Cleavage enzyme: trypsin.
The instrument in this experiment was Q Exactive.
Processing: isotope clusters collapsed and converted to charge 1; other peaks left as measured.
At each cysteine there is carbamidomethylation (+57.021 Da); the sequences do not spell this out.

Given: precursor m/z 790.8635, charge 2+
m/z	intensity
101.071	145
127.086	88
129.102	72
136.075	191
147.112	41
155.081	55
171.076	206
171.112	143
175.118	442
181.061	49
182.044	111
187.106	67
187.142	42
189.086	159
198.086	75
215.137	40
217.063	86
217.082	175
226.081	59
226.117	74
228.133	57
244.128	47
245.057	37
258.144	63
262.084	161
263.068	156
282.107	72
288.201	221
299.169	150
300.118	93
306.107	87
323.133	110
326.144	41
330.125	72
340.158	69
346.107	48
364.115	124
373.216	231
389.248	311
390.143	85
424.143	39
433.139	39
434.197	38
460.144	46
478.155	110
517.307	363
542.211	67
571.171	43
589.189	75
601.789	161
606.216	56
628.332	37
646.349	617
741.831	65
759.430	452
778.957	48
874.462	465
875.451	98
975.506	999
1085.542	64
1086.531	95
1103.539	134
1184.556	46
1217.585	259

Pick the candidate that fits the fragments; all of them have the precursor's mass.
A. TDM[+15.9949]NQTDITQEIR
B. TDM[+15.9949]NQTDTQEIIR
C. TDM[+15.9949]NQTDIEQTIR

Candidate C, TDM[+15.9949]NQTDIEQTIR. The counts of b and y ions that match are 10 for A, 9 for B and 12 for C.

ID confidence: 99%
Peak assignments:
Q immonium: 101.071
y1: 175.118
int(TI-CO): 187.142
a2: 189.086
int(TI): 215.137
b2: 217.082
int(M[+15.9949]N): 262.084
int(DM[+15.9949]): 263.068
y2: 288.201
b3-CH4SO: 300.118
b3-H2O: 346.107
b3: 364.115
y3: 389.248
int(M[+15.9949]NQ): 390.143
b4-H2O: 460.144
b4: 478.155
y4: 517.307
b5-NH3: 589.189
b5: 606.216
y5-H2O: 628.332
y5: 646.349
y6: 759.430
y7: 874.462
y8: 975.506
y9-H2O: 1085.542
y9-NH3: 1086.531